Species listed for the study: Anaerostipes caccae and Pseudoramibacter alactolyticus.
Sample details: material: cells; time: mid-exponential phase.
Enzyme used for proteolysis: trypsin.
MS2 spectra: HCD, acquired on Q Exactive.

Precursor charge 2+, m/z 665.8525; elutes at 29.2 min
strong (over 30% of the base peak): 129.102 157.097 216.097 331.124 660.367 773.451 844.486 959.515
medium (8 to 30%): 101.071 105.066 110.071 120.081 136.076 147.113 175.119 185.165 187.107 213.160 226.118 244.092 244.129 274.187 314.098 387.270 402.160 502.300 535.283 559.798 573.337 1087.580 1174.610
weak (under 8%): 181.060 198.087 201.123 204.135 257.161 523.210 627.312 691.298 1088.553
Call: GVSQDALSADIVR (confident, 99%)
PTMs: none; Precursor error: +1.2 ppm; Intensity explained: 85%; Bonds covered: 11 of 12; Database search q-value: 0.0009; Organism: Pseudoramibacter alactolyticus
Peak annotations:
- imm Q, 101.071
- a(2), 129.102
- b(2), 157.097
- y(1), 175.119
- IV-CO internal, 185.165
- VS internal, 187.107
- SQ-H2O internal, 198.087
- LS internal, 201.123
- IV internal, 213.160
- SQ internal, 216.097
- b(3)-H2O, 226.118
- QD internal, 244.092
- b(3), 244.129
- y(2)-NH3, 257.161
- y(2), 274.187
- SQD internal, 331.124
- y(3), 387.270
- SQDA internal, 402.160
- y(4), 502.300
- y(10)-H2O^2, 535.283
- y(5), 573.337
- y(6), 660.367
- y(7), 773.451
- y(8), 844.486
- y(9), 959.515
- y(10), 1087.580
- y(11), 1174.610